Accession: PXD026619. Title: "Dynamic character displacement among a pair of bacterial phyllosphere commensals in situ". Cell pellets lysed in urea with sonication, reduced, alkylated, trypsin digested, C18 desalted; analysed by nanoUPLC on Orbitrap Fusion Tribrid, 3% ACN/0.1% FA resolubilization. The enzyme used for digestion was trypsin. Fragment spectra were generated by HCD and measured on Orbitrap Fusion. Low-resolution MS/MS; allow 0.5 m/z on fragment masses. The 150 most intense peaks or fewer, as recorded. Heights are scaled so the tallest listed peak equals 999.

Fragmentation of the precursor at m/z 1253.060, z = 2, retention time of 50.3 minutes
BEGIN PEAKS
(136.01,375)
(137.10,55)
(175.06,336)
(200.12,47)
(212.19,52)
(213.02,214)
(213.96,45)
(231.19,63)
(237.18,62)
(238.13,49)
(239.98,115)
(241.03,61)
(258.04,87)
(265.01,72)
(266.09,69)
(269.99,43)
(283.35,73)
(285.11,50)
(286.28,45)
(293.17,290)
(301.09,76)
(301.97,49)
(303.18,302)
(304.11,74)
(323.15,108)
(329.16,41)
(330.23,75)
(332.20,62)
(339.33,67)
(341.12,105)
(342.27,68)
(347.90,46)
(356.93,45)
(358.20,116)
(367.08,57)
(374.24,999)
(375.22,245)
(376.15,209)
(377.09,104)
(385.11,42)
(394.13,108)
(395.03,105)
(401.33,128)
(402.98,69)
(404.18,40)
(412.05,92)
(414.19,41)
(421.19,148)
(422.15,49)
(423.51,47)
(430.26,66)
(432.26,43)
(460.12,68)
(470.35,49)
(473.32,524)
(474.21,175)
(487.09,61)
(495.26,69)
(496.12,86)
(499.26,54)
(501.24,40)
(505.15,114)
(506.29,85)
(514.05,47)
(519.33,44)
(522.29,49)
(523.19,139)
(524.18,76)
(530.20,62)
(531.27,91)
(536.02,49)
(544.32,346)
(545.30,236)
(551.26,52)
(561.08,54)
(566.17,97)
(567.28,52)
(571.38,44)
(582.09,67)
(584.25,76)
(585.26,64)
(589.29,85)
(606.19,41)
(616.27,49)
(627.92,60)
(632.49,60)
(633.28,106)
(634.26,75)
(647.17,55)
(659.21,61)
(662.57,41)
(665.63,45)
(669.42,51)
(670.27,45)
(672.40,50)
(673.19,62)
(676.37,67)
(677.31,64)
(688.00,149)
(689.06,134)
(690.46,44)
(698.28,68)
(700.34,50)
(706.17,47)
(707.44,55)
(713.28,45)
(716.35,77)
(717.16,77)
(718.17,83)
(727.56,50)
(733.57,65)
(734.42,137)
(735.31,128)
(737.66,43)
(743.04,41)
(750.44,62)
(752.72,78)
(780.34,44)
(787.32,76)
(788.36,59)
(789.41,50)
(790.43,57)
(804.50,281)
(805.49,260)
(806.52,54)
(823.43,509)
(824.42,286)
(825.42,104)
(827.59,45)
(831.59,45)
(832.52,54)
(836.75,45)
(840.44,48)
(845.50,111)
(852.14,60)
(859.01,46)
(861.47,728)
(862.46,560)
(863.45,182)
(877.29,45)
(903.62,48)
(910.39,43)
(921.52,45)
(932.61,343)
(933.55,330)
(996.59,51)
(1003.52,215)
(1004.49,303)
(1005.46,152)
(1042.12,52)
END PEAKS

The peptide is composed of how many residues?
23 residues.

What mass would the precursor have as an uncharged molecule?
With 1.00728 as the proton mass, (m/z − 1.00728) × 2 = 2504.105 Da.

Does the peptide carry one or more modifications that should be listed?
Negative.

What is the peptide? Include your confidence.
{"ETYEQTAGDEQSYAAGPYAVAQR": 0.99}

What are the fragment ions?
{"136.01": "imm(Y)", "175.06": "y1", "213.02": "b2-H2O", "231.19": "b2", "303.18": "y2", "374.24": "y3", "375.22": "y3 isotope", "394.13": "b3", "473.32": "y4", "474.21": "y4 isotope", "495.26": "a4", "505.15": "b4-H2O", "523.19": "b4", "544.32": "y5", "633.28": "b5-H2O", "707.44": "y6", "804.50": "y7", "823.43": "b7", "824.42": "b7 isotope", "861.47": "y8", "932.61": "y9", "1003.52": "y10"}

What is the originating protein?
TonB-dependent receptor (HKX05_19900, A0A7Y7QYJ5, Sphingomonas sanguinis), residues 486 to 508.

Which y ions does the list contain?
y1, y2, y3, y4, y5, y6, y7, y8, y9 and y10.